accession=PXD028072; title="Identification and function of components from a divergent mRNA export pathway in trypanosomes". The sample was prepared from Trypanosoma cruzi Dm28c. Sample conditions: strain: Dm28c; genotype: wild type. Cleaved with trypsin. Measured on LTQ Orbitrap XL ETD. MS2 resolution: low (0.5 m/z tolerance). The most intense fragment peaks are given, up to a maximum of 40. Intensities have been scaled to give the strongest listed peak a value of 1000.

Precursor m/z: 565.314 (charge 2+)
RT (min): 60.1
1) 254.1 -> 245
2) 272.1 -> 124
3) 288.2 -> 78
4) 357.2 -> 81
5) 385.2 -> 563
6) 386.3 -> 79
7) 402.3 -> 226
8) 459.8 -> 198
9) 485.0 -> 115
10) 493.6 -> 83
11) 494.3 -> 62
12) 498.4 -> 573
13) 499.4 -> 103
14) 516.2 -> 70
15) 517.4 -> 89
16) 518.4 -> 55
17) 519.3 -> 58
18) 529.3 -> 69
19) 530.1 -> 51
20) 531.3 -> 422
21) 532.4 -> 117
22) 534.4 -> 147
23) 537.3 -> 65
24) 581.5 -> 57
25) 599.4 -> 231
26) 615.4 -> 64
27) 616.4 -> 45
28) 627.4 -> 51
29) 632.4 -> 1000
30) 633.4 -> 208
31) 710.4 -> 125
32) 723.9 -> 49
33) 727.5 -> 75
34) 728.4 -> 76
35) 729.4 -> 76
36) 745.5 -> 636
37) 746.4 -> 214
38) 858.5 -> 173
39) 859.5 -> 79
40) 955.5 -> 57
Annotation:
* 288.2 = y2
* 402.3 = y3
* 531.3 = y4
* 632.4 = y5
* 745.5 = y6
* 858.5 = y7
* 272.1 = b2
* 385.2 = b3
* 498.4 = b4
* 599.4 = b5
* 955.5 = b8
* 615.4 = y5-NH3
* 727.5 = y6-H2O
* 485.0 = y8-H2O^2
* 254.1 = b2-H2O
* 581.5 = b5-H2O
* 710.4 = b6-H2O
* 357.2 = a3
* 386.3 = b3 iso1
* 499.4 = b4 iso1
* 532.4 = y4 iso1
* 633.4 = y5 iso1
* 746.4 = y6 iso1
* 859.5 = y7 iso1
Putative peptide: [+42.0106]-TQIITENLR
Certainty: almost certain, 99%
Calculated mass: 1128.6139 Da | Matched intensity: 82% | Bond coverage: 7 of 8 | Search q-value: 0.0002 | Source protein: C3H1-type domain-containing protein (TCDM_11529, V5B944) | Residues: 2-10 | Neutral mass: 1128.613 Da | Residues the ladder does not order: T1-Q2